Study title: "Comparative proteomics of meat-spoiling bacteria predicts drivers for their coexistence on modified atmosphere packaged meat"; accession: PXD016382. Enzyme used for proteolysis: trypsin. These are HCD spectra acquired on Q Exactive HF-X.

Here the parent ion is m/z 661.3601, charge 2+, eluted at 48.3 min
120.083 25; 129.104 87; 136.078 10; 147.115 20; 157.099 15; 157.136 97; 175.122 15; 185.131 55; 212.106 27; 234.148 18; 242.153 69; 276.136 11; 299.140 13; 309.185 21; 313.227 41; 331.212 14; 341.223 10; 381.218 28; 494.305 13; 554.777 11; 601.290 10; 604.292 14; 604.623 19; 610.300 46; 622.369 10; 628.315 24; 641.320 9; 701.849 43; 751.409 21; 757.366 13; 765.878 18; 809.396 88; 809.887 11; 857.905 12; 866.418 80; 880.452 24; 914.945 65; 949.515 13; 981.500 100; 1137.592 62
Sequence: ALGVTEEQIFSK - confident
Theoretical neutral mass: 1320.6925 Da; Precursor mass error: +9.9 ppm; Bonds covered: 10 of 11; Measured neutral mass: 1320.706 Da; Order not shown by the fragments: A1-L2
Interpreted peaks: [(120.083, "imm F"), (129.104, "y1-H2O+"), (147.115, "y1+"), (157.099, "internal-GV"), (157.136, "a2+"), (185.131, "b2+"), (234.148, "y2+"), (242.153, "b3+"), (313.227, "a4+"), (341.223, "b4+"), (381.218, "y3+"), (494.305, "y4+"), (622.369, "y5+"), (751.409, "y6+"), (880.452, "y7+"), (981.500, "y8+"), (1137.592, "y10+")]